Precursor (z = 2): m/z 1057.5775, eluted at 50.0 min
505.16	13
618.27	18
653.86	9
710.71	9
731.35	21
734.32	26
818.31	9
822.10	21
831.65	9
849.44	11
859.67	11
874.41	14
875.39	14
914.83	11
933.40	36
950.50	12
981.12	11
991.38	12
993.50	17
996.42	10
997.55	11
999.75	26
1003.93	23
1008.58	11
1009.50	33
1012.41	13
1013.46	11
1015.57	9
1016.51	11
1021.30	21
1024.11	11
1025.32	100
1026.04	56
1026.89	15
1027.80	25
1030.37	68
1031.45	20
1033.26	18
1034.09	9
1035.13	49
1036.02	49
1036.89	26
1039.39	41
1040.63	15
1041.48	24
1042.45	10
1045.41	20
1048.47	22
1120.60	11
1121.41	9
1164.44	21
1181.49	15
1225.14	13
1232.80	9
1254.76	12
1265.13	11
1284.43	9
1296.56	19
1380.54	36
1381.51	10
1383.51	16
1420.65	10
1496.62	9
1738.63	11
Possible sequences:
1. (tmt)-FGALLSDQGFDLMNK(tmt) (almost certain, 99%)
Modifications: a TMT 6/10/11-plex tag on the N-terminus and a TMT 6/10/11-plex tag on K15; Calculated mass: 2113.1284 Da; Mass error: +5.7 ppm; Intensity explained: 24%; Precursor neutral mass: 2113.140 Da; Stretches of unproven order: F1-A3, Q8-G9, L12-N14
Interpreted peaks: 505.16 -> b3; 618.27 -> b4; 731.35 -> b5; 734.32 -> y4; 818.31 -> b6; 849.44 -> y5; 933.40 -> b7; 996.42 -> y6; 1048.47 -> precursor-H2O++; 1164.44 -> y8-NH3; 1181.49 -> y8; 1296.56 -> y9; 1380.54 -> b11; 1381.51 -> b11 iso1; 1383.51 -> y10; 1496.62 -> y11; 1738.63 -> b14

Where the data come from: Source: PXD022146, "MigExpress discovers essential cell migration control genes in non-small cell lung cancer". Source species: Homo sapiens. The sample: material: cultured cells (cell lysate); medium: RPMI with 10% FBS. The digest was prepared with trypsin. The measurements used Orbitrap Fusion Lumos as the mass spectrometer and CID for fragmentation. Fragment tolerance: 0.5 m/z.